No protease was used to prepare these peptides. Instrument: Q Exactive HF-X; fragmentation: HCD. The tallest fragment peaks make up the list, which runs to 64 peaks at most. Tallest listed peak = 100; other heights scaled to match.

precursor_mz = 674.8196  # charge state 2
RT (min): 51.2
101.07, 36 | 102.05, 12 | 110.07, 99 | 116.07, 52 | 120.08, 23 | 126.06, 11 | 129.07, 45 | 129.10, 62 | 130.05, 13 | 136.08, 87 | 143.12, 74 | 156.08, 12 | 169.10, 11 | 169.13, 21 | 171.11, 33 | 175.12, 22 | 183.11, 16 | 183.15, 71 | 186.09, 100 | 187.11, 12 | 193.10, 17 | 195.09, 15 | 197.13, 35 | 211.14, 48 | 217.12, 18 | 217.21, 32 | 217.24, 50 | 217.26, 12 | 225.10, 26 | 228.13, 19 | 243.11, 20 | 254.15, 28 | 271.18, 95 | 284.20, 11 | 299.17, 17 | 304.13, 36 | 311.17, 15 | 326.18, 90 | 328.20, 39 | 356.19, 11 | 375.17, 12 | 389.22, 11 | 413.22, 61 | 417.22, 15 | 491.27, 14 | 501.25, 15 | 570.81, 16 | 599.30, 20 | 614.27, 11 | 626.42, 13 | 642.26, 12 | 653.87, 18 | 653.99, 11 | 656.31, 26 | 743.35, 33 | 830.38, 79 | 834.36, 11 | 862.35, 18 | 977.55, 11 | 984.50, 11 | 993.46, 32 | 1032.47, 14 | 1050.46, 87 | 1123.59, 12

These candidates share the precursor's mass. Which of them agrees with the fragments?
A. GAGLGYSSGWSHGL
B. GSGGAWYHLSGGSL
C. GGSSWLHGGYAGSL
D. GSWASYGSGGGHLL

Answer: A

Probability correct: 99%
Peak assignments: 326.18 -> y3, 413.22 -> y4, 599.30 -> y5, 656.31 -> y6, 743.35 -> y7, 830.38 -> y8, 1050.46 -> y10, 129.07 -> b2, 186.09 -> b3, 299.17 -> b4, 356.19 -> b5, 171.11 -> y2-H2O, 501.25 -> b6-H2O, 101.07 -> a2, 271.18 -> a4, 328.20 -> a5, 195.09 -> internal HG, 225.10 -> internal SH, 228.13 -> internal GLG, 110.07 -> immonium H, 136.08 -> immonium Y